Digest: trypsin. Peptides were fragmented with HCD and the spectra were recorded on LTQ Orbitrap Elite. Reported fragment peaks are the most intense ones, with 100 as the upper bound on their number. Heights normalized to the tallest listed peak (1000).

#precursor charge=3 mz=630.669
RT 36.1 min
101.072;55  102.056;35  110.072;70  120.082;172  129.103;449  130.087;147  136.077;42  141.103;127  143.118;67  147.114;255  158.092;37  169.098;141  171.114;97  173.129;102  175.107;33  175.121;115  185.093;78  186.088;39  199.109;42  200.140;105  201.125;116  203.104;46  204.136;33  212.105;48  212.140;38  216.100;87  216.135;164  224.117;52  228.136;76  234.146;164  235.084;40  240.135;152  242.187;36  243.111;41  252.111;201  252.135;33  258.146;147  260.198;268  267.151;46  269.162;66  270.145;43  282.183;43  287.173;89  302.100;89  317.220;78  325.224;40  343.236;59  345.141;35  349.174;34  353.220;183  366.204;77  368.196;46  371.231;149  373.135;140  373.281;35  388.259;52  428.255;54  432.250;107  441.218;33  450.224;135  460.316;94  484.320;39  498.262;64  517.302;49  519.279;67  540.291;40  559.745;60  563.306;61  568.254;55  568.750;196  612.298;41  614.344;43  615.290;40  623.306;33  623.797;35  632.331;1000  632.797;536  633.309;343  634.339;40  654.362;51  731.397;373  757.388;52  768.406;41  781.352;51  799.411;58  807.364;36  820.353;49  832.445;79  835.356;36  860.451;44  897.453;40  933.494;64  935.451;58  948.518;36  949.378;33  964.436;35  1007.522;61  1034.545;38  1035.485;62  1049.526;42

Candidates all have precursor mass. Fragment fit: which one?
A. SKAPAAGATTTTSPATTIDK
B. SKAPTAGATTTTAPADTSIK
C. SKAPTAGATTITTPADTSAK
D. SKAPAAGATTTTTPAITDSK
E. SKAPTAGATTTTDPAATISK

SKAPAAGATTTTTPAITDSK, option D. b and y ion matches: 8 for A, 8 for B, 3 for C, 15 for D and 4 for E.

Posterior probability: 99%
Peak labels: 129.103 y1-H2O; 130.087 y1-NH3; 147.114 y1; 199.109 b2-NH3; 216.135 b2; 228.136 b5 2+; 234.146 y2; 240.135 int. APA; 269.162 b3-H2O; 270.145 b3-NH3; 282.183 int. PAI; 287.173 b3; 349.174 y3; 366.204 y7 2+; 368.196 int. PAAGA; 450.224 y4; 498.262 int. PAITD; 563.306 y5; 634.339 y6; 654.362 b8; 731.397 y7; 832.445 y8; 933.494 y9; 1034.545 y10